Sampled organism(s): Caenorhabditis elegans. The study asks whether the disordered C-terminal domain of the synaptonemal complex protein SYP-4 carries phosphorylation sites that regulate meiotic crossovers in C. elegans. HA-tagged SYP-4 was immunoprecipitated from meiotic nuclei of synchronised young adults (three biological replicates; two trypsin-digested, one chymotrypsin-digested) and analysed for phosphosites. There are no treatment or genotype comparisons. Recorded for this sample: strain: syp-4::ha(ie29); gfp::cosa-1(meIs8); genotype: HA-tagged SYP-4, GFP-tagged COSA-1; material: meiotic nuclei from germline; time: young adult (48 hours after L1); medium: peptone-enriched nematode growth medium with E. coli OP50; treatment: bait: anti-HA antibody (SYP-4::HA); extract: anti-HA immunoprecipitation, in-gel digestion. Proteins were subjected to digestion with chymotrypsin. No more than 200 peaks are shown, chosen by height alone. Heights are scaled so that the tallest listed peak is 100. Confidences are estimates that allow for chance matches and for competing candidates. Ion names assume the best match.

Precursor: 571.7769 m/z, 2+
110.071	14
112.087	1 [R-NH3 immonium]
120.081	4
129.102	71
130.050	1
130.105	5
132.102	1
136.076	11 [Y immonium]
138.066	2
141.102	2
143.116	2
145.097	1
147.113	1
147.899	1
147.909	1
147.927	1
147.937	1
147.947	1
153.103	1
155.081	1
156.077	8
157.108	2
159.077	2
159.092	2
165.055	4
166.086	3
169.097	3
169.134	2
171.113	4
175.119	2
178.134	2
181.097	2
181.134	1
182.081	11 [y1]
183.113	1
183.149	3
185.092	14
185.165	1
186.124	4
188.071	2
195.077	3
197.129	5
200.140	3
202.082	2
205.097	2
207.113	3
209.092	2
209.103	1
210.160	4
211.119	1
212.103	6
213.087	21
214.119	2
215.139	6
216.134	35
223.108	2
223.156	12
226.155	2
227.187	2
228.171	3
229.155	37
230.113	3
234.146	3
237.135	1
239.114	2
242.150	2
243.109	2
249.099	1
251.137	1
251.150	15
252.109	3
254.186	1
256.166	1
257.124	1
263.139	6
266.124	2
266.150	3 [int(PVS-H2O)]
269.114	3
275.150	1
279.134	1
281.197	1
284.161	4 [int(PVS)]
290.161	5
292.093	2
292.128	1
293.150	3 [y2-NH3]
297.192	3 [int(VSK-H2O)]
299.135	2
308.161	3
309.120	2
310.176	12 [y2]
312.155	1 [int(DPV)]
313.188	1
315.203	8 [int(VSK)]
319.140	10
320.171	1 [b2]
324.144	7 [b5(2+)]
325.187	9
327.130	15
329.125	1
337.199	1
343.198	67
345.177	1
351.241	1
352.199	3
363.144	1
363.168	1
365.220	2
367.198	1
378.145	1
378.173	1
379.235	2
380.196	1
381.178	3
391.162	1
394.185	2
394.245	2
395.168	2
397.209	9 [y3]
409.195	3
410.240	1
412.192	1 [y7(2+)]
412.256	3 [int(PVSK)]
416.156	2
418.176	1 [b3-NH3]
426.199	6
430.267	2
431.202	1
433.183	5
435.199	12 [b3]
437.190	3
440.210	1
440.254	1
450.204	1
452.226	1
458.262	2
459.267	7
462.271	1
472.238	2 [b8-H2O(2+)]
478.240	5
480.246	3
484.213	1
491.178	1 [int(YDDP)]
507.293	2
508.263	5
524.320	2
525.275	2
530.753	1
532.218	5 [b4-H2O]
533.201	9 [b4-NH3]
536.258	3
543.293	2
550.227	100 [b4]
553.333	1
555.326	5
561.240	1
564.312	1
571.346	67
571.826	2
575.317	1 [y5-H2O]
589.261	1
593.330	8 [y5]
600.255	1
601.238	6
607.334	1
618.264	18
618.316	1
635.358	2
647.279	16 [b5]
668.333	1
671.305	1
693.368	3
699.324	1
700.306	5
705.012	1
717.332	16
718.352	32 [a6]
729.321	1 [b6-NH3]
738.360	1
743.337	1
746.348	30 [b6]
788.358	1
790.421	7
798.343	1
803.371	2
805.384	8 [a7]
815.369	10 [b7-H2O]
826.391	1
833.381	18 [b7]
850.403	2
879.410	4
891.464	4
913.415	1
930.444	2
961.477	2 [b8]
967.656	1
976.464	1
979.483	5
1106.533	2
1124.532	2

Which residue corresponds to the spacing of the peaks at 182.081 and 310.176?
Spacing 128.095 -> lysine (K), residue mass 128.095.

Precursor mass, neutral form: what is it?
M = (m/z − 1.00728) × 2 = 1141.539 Da.

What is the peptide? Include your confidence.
{"RYDDPVSKY": 0.99}

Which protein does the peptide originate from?
Beta-lactamase-related domain-containing protein (lact-3, Q21569), residues 121 to 129.

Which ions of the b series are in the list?
b2, b3, b4, b5, b6, b7 and b8.

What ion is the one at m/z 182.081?
At m/z 182.081: y1, corresponding to the last residue (Y), charge 1+.